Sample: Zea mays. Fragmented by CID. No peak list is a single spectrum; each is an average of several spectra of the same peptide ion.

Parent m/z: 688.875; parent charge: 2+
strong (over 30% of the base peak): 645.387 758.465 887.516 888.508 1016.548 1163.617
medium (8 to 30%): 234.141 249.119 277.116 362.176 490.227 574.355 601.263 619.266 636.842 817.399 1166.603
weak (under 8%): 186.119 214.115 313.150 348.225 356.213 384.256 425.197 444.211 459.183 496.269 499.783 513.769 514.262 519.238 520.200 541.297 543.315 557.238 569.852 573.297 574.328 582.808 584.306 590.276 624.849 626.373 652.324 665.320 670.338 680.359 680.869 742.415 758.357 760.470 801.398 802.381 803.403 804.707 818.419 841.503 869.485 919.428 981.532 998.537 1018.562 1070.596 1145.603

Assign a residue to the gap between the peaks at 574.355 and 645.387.
Subtraction gives 71.032, which matches the residue mass of alanine (A) (71.037).

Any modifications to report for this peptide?
No modification to report.

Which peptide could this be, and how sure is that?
{"NVFEELANLLSK": 0.99}

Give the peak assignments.
1163.617  y10
758.465  y7
1016.548  y9
645.387  y6
887.516  y8
888.508  y8 13C
277.116  int. FE
249.119  int. FE-CO
490.227  b4
574.355  y5
234.141  y2
619.266  b5
601.263  b5-H2O
519.238  int. FEEL
998.537  y9-H2O
186.119  a2
499.783  y9-H2O++
803.403  b7
869.485  y8-H2O
214.115  b2
573.297  y10-H2O++
680.359  parent-NH3++
1145.603  y10-H2O
680.869  parent-NH3++ 13C

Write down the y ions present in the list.
y2, y5, y6, y7, y8, y9 and y10.

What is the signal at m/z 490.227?
The annotation at m/z 490.227 is b4, which stands for the first 4 residues (NVFE), charge 1+.

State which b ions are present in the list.
b2, b4, b5 and b7.